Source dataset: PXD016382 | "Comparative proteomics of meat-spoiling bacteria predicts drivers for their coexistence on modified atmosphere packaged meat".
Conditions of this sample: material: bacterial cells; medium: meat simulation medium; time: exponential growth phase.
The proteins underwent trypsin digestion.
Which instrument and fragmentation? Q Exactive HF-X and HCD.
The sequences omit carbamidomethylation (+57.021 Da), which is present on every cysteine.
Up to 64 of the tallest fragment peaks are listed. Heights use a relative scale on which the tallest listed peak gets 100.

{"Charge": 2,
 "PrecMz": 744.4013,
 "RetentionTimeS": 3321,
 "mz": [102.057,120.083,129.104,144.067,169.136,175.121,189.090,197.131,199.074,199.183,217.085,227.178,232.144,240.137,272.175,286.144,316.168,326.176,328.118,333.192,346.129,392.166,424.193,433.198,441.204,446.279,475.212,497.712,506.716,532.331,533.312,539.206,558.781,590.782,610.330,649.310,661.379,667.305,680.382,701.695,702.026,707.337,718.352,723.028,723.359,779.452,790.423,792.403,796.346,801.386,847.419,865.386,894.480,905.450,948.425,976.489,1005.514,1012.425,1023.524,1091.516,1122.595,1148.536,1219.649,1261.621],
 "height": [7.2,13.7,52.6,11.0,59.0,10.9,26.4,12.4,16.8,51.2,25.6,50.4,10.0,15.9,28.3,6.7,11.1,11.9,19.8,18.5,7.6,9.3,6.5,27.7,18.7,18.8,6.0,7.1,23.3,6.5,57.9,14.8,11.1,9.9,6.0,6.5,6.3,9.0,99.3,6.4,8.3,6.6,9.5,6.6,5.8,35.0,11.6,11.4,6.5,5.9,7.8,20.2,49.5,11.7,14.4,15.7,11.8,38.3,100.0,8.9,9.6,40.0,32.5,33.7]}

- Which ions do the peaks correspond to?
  {"102.057": "imm E", "120.083": "imm F", "175.121": "y1", "199.183": "a2", "227.178": "b2", "272.175": "y2", "286.144": "LGD internal", "532.331": "y4", "661.379": "y5", "790.423": "y6", "905.450": "y7", "976.489": "y8", "1091.516": "y9", "1148.536": "y10", "1261.621": "y11"}

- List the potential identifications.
  ILLGDADEEFIPR
Assignment confidence: 99%

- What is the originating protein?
  Amino acid permease (CKN69_07170, A0A5F0MFI5, Carnobacterium divergens), residues 316 to 328 (other genes whose proteins hold it: 1).

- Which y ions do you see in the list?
  y1, y2, y4, y5, y6, y7, y8, y9, y10 and y11.